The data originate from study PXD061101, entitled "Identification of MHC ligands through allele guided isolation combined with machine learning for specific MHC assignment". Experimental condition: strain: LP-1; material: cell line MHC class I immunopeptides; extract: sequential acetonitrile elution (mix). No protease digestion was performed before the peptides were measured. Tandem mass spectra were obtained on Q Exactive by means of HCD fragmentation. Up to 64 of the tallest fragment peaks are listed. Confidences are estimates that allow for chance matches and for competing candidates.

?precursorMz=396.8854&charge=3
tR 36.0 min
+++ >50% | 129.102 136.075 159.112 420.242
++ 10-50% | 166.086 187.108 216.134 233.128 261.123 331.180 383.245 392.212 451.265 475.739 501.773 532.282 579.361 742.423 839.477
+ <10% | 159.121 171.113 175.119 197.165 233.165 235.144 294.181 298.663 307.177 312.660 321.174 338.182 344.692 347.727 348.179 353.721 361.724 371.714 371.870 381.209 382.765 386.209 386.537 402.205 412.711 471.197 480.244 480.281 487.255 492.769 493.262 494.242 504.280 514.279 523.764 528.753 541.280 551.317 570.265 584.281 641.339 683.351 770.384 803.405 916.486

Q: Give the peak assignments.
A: 175.119 = y1, 338.182 = y2, 451.265 = y3, 579.361 = y4, 742.423 = y5, 371.714 = y5++, 839.477 = y6, 420.242 = y6++, 501.773 = y7++, 187.108 = b2, 493.262 = y7-NH3++, 159.112 = a2, 233.128 = int. YP-CO, 261.123 = int. YP, 136.075 = imm(Y)

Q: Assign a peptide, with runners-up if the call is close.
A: SVYPYKLYR
ID confidence: very high
Alternatives: none close

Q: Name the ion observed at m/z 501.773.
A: Ion y7++ is the peak at m/z 501.773: the last 7 residues (YPYKLYR), charge 2+.